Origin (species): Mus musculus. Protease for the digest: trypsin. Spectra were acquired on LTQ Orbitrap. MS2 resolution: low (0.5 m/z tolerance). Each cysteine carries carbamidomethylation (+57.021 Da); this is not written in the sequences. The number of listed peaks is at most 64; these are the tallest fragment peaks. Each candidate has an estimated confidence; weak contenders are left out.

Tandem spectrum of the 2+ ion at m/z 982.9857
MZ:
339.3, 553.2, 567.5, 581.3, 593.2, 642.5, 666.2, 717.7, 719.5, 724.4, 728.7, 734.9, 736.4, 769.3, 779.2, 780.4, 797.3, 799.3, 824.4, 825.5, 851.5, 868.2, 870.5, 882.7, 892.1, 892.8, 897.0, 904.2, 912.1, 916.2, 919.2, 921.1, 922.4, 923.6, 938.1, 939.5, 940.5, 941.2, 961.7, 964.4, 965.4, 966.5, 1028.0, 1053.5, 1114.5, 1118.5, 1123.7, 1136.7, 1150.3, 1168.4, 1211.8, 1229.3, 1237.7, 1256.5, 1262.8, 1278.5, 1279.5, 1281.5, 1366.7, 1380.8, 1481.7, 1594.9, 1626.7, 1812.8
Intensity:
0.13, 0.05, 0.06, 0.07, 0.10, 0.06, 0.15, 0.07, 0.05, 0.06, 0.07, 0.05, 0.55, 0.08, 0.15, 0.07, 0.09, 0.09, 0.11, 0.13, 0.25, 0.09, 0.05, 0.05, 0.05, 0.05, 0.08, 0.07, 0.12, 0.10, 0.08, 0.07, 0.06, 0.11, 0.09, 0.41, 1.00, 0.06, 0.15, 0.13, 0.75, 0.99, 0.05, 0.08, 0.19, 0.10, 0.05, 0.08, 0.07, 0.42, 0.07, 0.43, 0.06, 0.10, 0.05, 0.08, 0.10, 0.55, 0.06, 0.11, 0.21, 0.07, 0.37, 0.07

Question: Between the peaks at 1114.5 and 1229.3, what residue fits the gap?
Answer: The step is 114.8; aspartate (D) has residue mass 115.0 and matches it.

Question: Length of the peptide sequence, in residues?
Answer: 17 amino acid residues.

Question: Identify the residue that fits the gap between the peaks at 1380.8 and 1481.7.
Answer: A residue mass of 101.0, that of threonine (T), matches the observed gap of 100.9.

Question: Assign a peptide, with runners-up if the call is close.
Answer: AGEIITVLDDSDPNWWK[Label:13C(6)] (99%)

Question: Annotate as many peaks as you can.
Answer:
m/z 1281.5: y(10)
m/z 736.4: y(5)
m/z 1229.3: b(12)
m/z 1168.4: y(9)
m/z 1626.7: b(15)
m/z 851.5: y(6)
m/z 1481.7: y(12)
m/z 1114.5: b(11)
m/z 779.2: b(8)-H2O
m/z 666.2: b(7)-H2O
m/z 339.3: y(2)
m/z 1380.8: y(11)
m/z 797.3: b(8)
m/z 919.2: y(15)++
m/z 1053.5: y(8)
m/z 1812.8: b(16)
m/z 1594.9: y(13)
m/z 1150.3: y(9)-H2O
m/z 567.5: b(6)-H2O
m/z 719.5: y(5)-NH3

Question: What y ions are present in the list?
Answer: y2, y5, y6, y8, y9, y10, y11, y12, y13 and y15.

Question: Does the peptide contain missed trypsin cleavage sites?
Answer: No.

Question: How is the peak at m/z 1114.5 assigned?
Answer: The peak at m/z 1114.5 comes from b(11), that is, the first 11 residues (AGEIITVLDDS), charge 1+.